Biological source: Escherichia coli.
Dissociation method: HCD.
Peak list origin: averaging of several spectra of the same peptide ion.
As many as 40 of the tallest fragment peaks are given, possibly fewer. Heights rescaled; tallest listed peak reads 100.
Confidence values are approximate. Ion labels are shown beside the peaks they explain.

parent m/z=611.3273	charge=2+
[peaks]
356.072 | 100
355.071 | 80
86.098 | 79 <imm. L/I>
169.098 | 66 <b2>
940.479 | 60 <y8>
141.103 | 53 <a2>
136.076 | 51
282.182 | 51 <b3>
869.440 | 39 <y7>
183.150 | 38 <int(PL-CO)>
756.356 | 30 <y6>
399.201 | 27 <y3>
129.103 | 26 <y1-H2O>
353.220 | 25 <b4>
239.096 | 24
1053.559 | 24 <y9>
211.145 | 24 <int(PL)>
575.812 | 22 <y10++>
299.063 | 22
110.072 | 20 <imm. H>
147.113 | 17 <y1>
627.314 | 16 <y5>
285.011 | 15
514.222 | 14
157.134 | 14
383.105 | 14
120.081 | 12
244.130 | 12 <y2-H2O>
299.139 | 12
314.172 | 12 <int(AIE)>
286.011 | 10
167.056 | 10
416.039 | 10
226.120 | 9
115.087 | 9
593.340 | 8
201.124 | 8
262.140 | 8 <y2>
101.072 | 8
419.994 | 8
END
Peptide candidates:
1. APLAIELDHDK: almost certain
Molecular formula: C54H88N14O18 | Theoretical neutral mass: 1220.6401 Da | Matched intensity: 60% | From protein: Large ribosomal subunit protein bL25 (rplY, P68919) | Protein's organism: Escherichia coli | Order taken from the database: L7-D8